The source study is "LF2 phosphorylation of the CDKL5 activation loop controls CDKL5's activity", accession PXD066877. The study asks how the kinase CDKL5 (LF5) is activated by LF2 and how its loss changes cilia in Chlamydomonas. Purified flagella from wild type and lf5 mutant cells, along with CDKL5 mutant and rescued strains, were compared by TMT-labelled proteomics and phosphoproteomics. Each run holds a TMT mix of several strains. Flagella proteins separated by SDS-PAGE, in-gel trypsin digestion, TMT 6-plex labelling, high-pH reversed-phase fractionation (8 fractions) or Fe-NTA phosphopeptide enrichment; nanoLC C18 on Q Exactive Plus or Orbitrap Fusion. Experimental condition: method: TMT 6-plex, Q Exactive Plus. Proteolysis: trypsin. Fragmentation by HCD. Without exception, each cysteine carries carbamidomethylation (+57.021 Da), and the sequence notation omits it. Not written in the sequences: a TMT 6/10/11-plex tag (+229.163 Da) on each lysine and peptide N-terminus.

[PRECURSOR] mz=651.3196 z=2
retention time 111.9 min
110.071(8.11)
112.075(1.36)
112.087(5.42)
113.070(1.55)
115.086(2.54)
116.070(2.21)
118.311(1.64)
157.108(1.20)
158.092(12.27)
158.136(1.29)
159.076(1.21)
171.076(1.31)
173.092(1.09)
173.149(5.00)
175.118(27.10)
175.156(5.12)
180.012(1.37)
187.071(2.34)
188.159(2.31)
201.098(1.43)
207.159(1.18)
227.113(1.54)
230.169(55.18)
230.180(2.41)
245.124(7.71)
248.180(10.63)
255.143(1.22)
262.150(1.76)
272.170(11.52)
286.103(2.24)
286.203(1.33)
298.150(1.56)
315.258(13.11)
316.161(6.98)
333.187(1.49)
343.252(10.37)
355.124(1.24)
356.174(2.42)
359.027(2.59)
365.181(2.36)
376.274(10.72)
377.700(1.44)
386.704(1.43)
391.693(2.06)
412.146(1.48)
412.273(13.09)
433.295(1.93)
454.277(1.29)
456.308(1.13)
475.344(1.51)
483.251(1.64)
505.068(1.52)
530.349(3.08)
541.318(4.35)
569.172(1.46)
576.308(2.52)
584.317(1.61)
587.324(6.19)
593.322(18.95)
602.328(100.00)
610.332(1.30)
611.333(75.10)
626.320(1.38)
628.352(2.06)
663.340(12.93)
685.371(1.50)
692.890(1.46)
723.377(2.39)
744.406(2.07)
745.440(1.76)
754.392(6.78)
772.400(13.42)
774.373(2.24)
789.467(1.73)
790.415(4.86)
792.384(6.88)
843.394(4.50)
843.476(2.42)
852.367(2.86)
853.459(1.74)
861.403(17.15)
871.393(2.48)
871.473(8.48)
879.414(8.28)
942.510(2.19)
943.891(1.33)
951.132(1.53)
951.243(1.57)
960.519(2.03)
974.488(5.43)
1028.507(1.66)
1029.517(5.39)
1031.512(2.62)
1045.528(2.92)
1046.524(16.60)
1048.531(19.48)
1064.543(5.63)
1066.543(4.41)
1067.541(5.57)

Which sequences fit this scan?
IS(ph)ESGSVASR
Confidence: firm, 99%

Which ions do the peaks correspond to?
602.33 precursor-98^2+; 230.17 tag ion; 175.12 y1; 861.40 y9-98; 772.40 b6-98; 315.26 a1; 412.27 b2-98; 663.34 y7; 158.09 y1-17; 343.25 b1; 871.47 b7-98; 245.12 y2-17; 316.16 y3-17; 792.38 y8; 112.09 imm. R-17; 541.32 b3-98; 852.37 b6-18; 576.31 y6; 774.37 y8-18; 942.51 b8-98; 628.35 b4-98; 262.15 y2; 685.37 b5-98; 333.19 y3; 159.08 internal AS; 157.11 y1-18